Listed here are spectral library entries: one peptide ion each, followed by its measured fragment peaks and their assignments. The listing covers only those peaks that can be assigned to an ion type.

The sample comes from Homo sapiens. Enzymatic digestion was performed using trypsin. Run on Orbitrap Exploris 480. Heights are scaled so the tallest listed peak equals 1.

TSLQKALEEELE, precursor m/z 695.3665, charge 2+
101.071 0.42 imm Q
102.055 0.68 imm E
130.050 0.21 y1-H2O
148.061 0.65 y1
189.087 0.28 b2
243.134 0.23 y2-H2O
261.145 0.62 y2
284.162 0.17 b3-H2O
500.771 0.16 b9 2+
565.290 0.43 b10 2+
629.367 0.18 b6
686.364 0.17 precursor-H2O 2+
686.855 0.16 precursor-NH3 2+
742.453 0.26 b7
871.492 0.30 b8
960.494 0.24 y8
1000.538 0.33 b9
1129.576 1.00 b10
Assignment confidence: 0.99

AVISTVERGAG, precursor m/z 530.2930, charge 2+
143.118 0.48 a2
171.113 0.46 b2
284.197 0.10 b3
489.241 0.16 y5
588.311 0.18 y6
689.359 0.38 y7
776.391 1.00 y8
889.476 0.56 y9
Assignment confidence: 0.99